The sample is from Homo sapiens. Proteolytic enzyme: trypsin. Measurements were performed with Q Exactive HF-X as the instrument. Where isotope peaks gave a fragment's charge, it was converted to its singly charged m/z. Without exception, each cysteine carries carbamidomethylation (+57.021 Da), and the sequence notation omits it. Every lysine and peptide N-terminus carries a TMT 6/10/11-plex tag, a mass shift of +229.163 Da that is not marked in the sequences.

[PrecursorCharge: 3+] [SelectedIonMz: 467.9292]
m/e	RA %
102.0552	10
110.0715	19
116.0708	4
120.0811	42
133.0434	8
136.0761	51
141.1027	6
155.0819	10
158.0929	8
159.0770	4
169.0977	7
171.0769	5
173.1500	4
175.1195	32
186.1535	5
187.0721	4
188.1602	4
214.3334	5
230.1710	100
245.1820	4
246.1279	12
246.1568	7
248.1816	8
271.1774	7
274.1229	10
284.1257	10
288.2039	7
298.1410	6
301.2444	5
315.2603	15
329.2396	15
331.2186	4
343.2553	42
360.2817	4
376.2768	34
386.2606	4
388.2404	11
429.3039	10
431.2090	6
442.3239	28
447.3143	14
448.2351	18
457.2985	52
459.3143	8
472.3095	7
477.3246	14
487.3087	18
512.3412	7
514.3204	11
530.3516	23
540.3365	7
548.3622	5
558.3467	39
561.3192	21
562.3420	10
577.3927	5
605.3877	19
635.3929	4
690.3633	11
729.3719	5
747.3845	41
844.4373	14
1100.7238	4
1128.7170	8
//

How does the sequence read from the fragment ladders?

A precursor at m/z 467.9292 with charge 3+ means a neutral mass of 1400.766 Da.

y ions read from the C-terminal end; the starting point is water plus a proton (19.018):
y1 175.1195: +156.1017 = R
y2 288.2039: +113.0844 = L/I
y3 448.2351: +160.0312 = C(+57.02)
y4 561.3192: +113.0841 = L/I
y5 690.3633: +129.0441 = E
y6 747.3845: +57.0212 = G
y7 844.4373: +97.0528 = P
Remainder from the last y ion to MH+: 557.34 = residues left unassigned

Series: b; read from: N-terminus; start: a proton (1.007):
b1 343.2553: +342.2480 = L/I with the terminal +229.16
b2 457.2985: +114.0432 = N
b3 558.3467: +101.0482 = T

Peptide matched to the spectrum: LNTPGELCIR, computed mass 1400.765 Da. These steps cannot tell L from I.

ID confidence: very strong, 99%
What each peak is: 102.0552 = immonium E, 133.0434 = immonium C(cam), 158.0929 = y1-NH3, 175.1195 = y1, 230.1710 = intact tag, 271.1774 = y2-NH3, 284.1257 = PGE internal, 288.2039 = y2, 315.2603 = a1, 343.2553 = b1, 429.3039 = a2, 431.2090 = y3-NH3, 448.2351 = y3, 457.2985 = b2, 530.3516 = a3, 540.3365 = b3-H2O, 558.3467 = b3, 561.3192 = y4, 690.3633 = y5, 729.3719 = y6-H2O, 747.3845 = y6, 844.4373 = y7